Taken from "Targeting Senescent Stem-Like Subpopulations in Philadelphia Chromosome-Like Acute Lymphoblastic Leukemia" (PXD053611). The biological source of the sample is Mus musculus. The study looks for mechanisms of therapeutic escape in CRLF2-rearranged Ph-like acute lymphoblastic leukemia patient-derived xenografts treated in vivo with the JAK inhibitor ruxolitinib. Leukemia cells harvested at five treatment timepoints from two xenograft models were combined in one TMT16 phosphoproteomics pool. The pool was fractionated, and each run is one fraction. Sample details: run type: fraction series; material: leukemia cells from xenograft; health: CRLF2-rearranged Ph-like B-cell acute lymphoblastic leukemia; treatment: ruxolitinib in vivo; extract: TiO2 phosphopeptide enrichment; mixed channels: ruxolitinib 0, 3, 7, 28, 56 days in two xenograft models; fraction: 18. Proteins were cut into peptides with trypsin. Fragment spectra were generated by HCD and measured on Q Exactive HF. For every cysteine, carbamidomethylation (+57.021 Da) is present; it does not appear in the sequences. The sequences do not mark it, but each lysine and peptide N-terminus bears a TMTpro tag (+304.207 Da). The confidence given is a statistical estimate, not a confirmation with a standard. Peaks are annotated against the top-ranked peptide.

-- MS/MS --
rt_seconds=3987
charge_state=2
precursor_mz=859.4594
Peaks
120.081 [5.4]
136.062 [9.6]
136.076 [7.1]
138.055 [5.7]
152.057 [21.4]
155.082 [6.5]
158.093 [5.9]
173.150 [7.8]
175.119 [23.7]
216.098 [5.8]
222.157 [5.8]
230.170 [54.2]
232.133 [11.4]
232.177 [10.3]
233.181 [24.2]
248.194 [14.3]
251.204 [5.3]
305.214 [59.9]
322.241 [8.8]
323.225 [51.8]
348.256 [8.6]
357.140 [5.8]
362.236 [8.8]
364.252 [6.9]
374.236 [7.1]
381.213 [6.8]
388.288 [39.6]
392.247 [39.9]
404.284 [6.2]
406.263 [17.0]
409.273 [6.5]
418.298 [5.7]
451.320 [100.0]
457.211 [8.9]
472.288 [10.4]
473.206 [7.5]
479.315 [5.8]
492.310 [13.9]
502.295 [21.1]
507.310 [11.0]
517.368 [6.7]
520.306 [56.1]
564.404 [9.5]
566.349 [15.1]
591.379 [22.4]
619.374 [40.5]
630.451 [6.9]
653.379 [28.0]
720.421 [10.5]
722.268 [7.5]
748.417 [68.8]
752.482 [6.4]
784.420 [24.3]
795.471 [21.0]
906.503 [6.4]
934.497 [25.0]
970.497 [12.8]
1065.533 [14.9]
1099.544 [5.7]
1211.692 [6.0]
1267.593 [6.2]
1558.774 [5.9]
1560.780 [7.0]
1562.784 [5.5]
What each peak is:
* 451.32 = y1
* 748.42 = b4
* 305.21 = intact tag
* 520.31 = b2
* 619.37 = b3
* 392.25 = b1
* 653.38 = y3
* 934.50 = b5
* 784.42 = y4
* 591.38 = a3
* 502.30 = b2-H2O
* 566.35 = y2
* 1065.53 = b6
* 492.31 = a2
* 970.50 = y5
* 720.42 = a4
* 364.25 = a1
* 906.50 = a5
* 1267.59 = b8
* 1099.54 = y6
Putative IDs:
1. SQVEWMSDK, probability 99%
Molecular formula: C63[13C]14H122N14[15N]4O23S
Monoisotopic mass: 1716.9002 Da
Share of listed intensity explained: 52%
Backbone bonds with an ion: 8 of 8
Protein match: Cleavage and polyadenylation specificity factor subunit 2 (Cpsf2, O35218)
Location: 282-290
Protein's organism: Mus musculus
Residues the ladder does not order: none